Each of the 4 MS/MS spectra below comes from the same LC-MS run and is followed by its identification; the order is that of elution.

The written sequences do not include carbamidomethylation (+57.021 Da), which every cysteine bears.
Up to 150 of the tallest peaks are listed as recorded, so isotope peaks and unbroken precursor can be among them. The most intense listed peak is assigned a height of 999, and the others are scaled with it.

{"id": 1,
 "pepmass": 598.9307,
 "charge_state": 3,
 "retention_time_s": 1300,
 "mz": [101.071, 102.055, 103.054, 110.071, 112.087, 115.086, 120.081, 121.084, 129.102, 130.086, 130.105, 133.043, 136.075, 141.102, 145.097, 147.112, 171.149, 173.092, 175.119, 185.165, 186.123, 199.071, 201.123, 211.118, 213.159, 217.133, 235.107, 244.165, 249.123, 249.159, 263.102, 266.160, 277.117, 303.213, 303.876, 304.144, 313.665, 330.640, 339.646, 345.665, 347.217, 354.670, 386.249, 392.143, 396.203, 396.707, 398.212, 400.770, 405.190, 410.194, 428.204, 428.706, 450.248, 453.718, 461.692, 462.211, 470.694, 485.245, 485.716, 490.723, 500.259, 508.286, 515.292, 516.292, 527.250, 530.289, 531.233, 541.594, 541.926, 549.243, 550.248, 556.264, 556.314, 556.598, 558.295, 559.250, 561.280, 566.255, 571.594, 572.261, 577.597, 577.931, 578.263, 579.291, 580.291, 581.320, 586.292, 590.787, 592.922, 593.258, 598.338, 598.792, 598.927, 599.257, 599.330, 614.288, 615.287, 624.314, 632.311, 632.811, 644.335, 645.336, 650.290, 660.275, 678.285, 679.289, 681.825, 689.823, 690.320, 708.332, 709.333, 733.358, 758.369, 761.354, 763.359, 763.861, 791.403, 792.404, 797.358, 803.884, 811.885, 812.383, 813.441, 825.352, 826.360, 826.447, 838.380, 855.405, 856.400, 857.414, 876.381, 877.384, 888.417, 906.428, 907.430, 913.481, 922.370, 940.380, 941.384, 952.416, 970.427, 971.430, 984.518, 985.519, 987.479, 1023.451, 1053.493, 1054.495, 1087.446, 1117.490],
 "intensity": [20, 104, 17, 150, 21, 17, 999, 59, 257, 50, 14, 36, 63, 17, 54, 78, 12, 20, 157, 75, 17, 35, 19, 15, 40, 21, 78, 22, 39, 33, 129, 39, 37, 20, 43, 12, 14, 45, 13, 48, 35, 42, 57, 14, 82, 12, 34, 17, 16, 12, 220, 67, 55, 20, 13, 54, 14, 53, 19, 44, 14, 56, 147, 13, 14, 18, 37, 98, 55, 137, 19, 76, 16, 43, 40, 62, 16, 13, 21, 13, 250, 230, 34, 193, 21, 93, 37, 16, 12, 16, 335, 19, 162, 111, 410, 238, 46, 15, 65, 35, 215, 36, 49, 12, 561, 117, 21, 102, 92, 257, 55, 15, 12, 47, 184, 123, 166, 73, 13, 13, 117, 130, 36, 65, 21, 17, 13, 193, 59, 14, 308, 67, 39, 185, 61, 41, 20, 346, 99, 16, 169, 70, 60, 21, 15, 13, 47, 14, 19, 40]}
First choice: RM[Oxidation]TGSEFDFEEM[Oxidation]KR - confident
Calculated mass: 1793.7713 Da; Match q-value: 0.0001; Measured neutral mass: 1793.770 Da; Order taken from the database: R1-M2
Matched peaks:
102.055  immonium E
112.087  immonium R-NH3
120.081  immonium F
121.084  immonium F isotope
175.119  y1
235.107  int(FD-CO)
249.123  int(EF-CO)
263.102  int(FD)
277.117  int(EF)
303.213  y2
304.144  b2
330.640  b6-H2O++
339.646  b6++
345.665  y5-H2O++
354.670  y5++
386.249  y3-CH4SO
392.143  int(EFD)
396.203  y6-CH4SO++
396.707  y6-CH4SO++ isotope
398.212  b4-CH4SO
405.190  b3
428.204  y6++
428.706  y6++ isotope
450.248  y3
453.718  y7-CH4SO++
461.692  b8-H2O++
462.211  b4
470.694  b8++
485.245  b5-CH4SO
485.716  y7++
515.292  y4-CH4SO
516.292  y4-CH4SO isotope
527.250  y8-CH4SO++
531.233  b5-H2O
549.243  b5
550.248  b5 isotope
559.250  y8++
561.280  y4-H2O
577.597  prec-CH4SO+++
577.931  prec-CH4SO+++ isotope
578.263  prec-CH4SO+++ 2nd isotope
579.291  y4
580.291  y4 isotope
592.922  prec-H2O+++
593.258  prec-NH3+++
598.927  prec+++
599.257  prec+++ isotope
614.288  b6-CH4SO
615.287  b6-CH4SO isotope
644.335  y5-CH4SO
645.336  y5-CH4SO isotope
650.290  a6
660.275  b6-H2O
678.285  b6
679.289  b6 isotope
708.332  y5
709.333  y5 isotope
761.354  b7-CH4SO
791.403  y6-CH4SO
792.404  y6-CH4SO isotope
797.358  a7
825.352  b7
826.360  b7 isotope
838.380  y6-NH3
855.405  y6
856.400  y6 isotope
876.381  b8-CH4SO
877.384  b8-CH4SO isotope
906.428  y7-CH4SO
907.430  y7-CH4SO isotope
922.370  b8-H2O
940.380  b8
941.384  b8 isotope
952.416  y7-H2O
970.427  y7
971.430  y7 isotope
1023.451  b9-CH4SO
1053.493  y8-CH4SO
1054.495  y8-CH4SO isotope
1087.446  b9
1117.490  y8

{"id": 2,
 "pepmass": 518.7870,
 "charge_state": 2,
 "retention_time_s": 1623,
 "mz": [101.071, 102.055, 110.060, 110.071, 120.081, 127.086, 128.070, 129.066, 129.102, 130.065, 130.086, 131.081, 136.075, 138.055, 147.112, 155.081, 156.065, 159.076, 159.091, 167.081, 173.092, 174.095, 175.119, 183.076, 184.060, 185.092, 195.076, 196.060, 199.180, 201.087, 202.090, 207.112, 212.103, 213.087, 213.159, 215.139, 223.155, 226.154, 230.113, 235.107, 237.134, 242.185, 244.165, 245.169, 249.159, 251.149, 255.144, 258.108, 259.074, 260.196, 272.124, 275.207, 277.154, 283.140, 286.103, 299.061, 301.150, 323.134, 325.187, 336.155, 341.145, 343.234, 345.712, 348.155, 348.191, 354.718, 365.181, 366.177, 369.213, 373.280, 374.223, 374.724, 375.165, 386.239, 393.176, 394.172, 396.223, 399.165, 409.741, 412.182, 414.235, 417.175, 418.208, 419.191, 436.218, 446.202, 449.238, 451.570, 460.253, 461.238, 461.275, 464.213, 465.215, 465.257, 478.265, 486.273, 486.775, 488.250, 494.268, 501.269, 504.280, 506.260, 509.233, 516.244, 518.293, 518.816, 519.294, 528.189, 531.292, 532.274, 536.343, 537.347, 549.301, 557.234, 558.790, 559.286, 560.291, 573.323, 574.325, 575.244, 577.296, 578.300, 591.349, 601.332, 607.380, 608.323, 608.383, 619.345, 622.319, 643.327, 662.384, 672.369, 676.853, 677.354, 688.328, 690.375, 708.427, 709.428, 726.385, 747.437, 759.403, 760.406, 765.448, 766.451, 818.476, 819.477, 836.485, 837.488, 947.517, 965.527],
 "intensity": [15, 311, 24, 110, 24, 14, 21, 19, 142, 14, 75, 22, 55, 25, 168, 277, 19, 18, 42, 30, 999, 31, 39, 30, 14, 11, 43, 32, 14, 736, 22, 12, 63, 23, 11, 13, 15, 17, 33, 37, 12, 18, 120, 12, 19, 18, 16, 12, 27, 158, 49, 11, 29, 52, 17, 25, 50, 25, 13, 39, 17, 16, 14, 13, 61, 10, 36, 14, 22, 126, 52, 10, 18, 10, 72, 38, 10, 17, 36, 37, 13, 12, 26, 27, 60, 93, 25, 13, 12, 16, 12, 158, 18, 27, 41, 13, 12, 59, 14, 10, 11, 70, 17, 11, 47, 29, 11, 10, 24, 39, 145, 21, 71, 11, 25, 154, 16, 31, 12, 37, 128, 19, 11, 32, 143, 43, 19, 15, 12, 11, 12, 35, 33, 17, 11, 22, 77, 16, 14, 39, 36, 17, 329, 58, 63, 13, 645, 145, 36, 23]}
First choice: AEAGTAYIIK - confident
Calculated mass: 1035.5601 Da; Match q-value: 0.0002; Measured neutral mass: 1035.559 Da; Order taken from the database: none
Matched peaks:
101.071  int(AG-CO)
102.055  immonium E
129.066  int(AG)
129.102  y1-H2O
130.086  y1-NH3
131.081  int(GT-CO)
136.075  immonium Y
147.112  y1
159.076  int(GT)
173.092  a2
174.095  a2 isotope
183.076  b2-H2O
201.087  b2
202.090  b2 isotope
207.112  int(AY-CO)
212.103  int(AGT-H2O)
230.113  int(AGT)
235.107  int(AY)
242.185  y2-H2O
249.159  int(YI-CO)
258.108  int(EAG)
260.196  y2
272.124  b3
277.154  int(YI)
301.150  int(AGTA)
336.155  int(TAY)
345.712  y6-H2O++
348.191  int(AYI)
354.718  y6++
373.280  y3
374.223  y7-H2O++
374.724  y7-H2O++ isotope
393.176  int(GTAY)
409.741  y8-H2O++
412.182  b5-H2O
449.238  int(TAYI)
461.275  int(AYII)
536.343  y4
537.347  y4 isotope
607.380  y5
608.383  y5 isotope
708.427  y6
709.428  y6 isotope
747.437  y7-H2O
765.448  y7
766.451  y7 isotope
818.476  y8-H2O
819.477  y8-H2O isotope
836.485  y8
837.488  y8 isotope
947.517  y9-H2O
965.527  y9

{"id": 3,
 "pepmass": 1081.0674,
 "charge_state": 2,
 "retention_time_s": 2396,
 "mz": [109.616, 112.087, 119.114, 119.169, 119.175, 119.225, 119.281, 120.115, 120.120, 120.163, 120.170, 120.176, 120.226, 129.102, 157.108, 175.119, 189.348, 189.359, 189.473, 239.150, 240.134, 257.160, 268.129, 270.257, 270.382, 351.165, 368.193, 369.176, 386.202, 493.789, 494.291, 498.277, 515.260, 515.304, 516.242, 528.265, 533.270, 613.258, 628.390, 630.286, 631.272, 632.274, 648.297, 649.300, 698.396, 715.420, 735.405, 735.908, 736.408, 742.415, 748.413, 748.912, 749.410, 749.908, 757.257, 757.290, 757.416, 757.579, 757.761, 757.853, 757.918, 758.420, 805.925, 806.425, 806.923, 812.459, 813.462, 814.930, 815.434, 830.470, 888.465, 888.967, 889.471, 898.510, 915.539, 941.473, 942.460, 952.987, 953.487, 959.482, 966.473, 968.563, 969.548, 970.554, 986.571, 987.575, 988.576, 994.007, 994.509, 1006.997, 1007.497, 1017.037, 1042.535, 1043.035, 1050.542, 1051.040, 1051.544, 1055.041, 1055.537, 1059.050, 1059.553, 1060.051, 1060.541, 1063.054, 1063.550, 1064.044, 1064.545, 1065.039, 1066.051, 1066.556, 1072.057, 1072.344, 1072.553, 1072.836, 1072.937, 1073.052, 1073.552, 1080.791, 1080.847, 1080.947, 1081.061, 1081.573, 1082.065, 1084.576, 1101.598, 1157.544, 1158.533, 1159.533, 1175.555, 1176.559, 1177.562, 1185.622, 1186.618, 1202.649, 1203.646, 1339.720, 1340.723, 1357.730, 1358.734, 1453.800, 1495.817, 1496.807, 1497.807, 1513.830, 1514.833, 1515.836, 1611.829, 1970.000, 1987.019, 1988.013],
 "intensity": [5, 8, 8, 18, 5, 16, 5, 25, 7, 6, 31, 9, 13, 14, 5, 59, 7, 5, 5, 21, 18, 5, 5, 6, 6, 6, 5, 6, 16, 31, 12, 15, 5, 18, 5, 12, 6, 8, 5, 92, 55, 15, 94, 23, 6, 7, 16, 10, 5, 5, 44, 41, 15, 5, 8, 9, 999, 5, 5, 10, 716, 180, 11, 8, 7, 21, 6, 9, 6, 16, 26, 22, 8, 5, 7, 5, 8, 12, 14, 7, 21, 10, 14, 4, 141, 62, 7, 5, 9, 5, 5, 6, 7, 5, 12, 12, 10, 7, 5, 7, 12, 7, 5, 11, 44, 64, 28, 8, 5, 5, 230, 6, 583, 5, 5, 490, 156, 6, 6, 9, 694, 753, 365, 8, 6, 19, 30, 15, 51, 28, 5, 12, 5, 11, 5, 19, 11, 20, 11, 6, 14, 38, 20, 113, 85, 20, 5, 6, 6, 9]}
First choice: QKEFDPTITDASLSLPSRR - fairly confident
Calculated mass: 2160.1175 Da; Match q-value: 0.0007; Measured neutral mass: 2160.120 Da; Order taken from the database: P6-I8, S12-L13, P16-R18
Matched peaks:
112.087  immonium R-NH3
157.108  y1-H2O
175.119  y1
239.150  b2-H2O
240.134  b2-NH3
257.160  b2
368.193  b3-H2O
369.176  b3-NH3
386.202  b3
493.789  y9++
494.291  y9++ isotope
498.277  y4-NH3
515.260  b4-H2O
515.304  y4
516.242  b4-NH3
528.265  int(PTITD)
533.270  b4
628.390  y5
630.286  b5-H2O
631.272  b5-NH3
632.274  b5-NH3 isotope
648.297  b5
649.300  b5 isotope
698.396  y6-NH3
715.420  y6
748.413  y14-H2O++
748.912  y14-H2O++ isotope
749.410  y14-H2O++ 2nd isotope
749.908  y14-H2O++ 3rd isotope
757.416  y14++
805.925  y15-H2O++
806.425  y15-H2O++ isotope
806.923  y15-H2O++ 2nd isotope
814.930  y15++
815.434  y15++ isotope
888.465  y16++
888.967  y16++ isotope
889.471  y16++ 2nd isotope
898.510  y8-NH3
915.539  y8
941.473  b8-H2O
942.460  b8-NH3
952.987  y17++
953.487  y17++ isotope
959.482  b8
968.563  y9-H2O
969.548  y9-NH3
970.554  y9-NH3 isotope
986.571  y9
987.575  y9 isotope
988.576  y9 2nd isotope
994.007  b18++
994.509  b18++ isotope
1017.037  y18++
1072.057  prec-H2O++
1072.553  prec-NH3++
1073.052  prec-NH3++ isotope
1073.552  prec-NH3++ 2nd isotope
1081.061  prec++
1084.576  y10-NH3
1101.598  y10
1157.544  b10-H2O
1158.533  b10-NH3
1159.533  b10-NH3 isotope
1175.555  b10
1176.559  b10 isotope
1177.562  b10 2nd isotope
1185.622  y11-NH3
1186.618  y11-NH3 isotope
1202.649  y11
1203.646  y11 isotope
1495.817  y14-H2O
1496.807  y14-NH3
1497.807  y14-NH3 isotope
1513.830  y14
1514.833  y14 isotope
1515.836  y14 2nd isotope
1611.829  y15-NH3
1987.019  b18
1988.013  b18 isotope

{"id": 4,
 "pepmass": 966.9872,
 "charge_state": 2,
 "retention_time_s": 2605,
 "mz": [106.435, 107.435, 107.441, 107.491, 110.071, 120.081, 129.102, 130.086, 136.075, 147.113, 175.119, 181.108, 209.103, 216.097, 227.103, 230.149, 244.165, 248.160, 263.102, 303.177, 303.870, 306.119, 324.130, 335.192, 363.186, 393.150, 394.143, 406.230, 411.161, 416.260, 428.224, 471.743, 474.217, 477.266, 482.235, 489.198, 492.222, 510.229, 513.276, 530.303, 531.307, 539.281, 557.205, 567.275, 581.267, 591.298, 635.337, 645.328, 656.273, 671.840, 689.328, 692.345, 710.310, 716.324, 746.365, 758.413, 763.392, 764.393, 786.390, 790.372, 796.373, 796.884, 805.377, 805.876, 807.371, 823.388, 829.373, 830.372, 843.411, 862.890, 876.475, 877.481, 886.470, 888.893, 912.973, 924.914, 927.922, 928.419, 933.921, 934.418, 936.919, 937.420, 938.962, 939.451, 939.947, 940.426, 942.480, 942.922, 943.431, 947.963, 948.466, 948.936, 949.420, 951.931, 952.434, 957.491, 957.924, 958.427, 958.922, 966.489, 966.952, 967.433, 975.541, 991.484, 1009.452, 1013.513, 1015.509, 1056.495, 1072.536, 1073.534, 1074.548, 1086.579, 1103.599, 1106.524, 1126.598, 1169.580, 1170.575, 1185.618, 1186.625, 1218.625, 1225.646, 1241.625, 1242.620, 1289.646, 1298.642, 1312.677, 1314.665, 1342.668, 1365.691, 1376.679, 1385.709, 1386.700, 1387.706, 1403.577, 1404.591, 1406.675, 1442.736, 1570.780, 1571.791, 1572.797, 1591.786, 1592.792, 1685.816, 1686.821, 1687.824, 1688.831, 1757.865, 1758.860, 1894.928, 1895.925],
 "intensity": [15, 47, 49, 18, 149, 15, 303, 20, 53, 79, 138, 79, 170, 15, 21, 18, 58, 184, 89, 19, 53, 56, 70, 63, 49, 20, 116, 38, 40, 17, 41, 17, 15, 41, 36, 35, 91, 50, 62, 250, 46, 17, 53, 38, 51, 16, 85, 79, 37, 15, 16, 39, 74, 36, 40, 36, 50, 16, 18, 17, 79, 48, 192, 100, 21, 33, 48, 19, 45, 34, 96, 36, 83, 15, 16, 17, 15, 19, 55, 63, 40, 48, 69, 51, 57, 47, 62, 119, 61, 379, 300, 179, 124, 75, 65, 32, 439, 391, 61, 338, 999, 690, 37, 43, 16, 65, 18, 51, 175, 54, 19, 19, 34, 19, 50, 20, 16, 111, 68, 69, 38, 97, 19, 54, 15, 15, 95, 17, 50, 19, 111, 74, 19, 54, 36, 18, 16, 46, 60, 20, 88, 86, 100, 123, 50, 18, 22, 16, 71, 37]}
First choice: VRGDVGMAGVAIDTVEDTK - confident
Calculated mass: 1931.9622 Da; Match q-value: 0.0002; Measured neutral mass: 1931.960 Da; Order taken from the database: V1-D4, G6-M7
Matched peaks:
129.102  y1-H2O
130.086  y1-NH3
147.113  y1
230.149  y2-H2O
248.160  y2
363.186  y3
428.224  b4
471.743  b10++
474.217  y4-H2O
492.222  y4
591.298  y5
671.840  b14++
692.345  y6
786.390  b8
807.371  y7
843.411  b9
942.480  b10
991.484  y9
1013.513  b11
1072.536  y10-H2O
1073.534  y10-H2O isotope
1126.598  b12
1218.625  y12
1241.625  b13
1242.620  b13 isotope
1342.668  b14
1406.675  y14
1570.780  b16
1571.791  b16 isotope
1572.797  b16 2nd isotope
1685.816  b17
1686.821  b17 isotope
1687.824  b17 2nd isotope
1688.831  b17 3rd isotope

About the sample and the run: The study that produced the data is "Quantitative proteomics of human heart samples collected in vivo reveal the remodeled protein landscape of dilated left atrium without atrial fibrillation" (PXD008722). Species sampled: Homo sapiens. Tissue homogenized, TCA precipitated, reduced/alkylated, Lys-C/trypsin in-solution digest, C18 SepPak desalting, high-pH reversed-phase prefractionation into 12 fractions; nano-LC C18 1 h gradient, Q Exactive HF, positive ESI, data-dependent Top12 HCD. Recorded for this sample: material: right atrium biopsy; clinical group: mitral valve regurgitation; fraction: 2. Proteolysis: trypsin. Fragmentation | HCD.